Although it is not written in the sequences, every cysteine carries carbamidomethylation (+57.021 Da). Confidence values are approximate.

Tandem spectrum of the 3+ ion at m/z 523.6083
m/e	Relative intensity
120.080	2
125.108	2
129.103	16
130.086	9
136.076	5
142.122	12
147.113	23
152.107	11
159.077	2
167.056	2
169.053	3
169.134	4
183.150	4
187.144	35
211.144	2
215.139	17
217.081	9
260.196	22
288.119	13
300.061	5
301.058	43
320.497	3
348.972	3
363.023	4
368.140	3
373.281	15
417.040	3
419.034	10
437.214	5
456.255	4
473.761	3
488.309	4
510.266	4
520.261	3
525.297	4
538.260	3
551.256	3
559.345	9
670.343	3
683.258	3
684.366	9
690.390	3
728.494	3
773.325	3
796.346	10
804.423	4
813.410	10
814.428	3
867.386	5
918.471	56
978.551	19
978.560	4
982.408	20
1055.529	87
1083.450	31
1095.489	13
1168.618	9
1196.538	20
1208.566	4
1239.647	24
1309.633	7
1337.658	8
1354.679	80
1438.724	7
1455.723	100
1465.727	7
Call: LTDALHNNMADLLK
How sure: 0.99
Mods: none | Chemical formula: C67H113N19O22S | Monoisotopic mass: 1567.8028 Da | Mass error: +0.2 ppm | Cleavages seen: 13 of 13 | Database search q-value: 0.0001 | From protein: Tripeptidyl-peptidase 2 (LOC113501996, A0A7E5WG84) | Location: 1244-1257 | Protein's organism: Trichoplusia ni | Residues whose order the peaks leave open: none
Peak identities: 129.103 -> y1-H2O, 130.086 -> y1-NH3, 147.113 -> y1, 187.144 -> y3^2, 215.139 -> b2, 217.081 -> int(TD), 260.196 -> y2, 288.119 -> int(TDA), 373.281 -> y3, 437.214 -> int(DALH), 488.309 -> y4, 559.345 -> y5, 690.390 -> y6, 804.423 -> y7, 918.471 -> y8, 1055.529 -> y9, 1168.618 -> y10, 1196.538 -> b11, 1239.647 -> y11, 1309.633 -> b12, 1337.658 -> y12-NH3, 1354.679 -> y12, 1455.723 -> y13

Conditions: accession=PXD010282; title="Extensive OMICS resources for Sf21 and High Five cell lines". Species listed for the study: Spodoptera frugiperda and Trichoplusia ni. The sample: strain: High Five; material: cells; extract: tryptic peptides, high pH reversed-phase prefractionated; method: MaxQuant Andromeda peak list, HCD FTMS. Digestion of the proteins employed trypsin. Processing: isotope clusters collapsed and converted to charge 1; other peaks left as measured.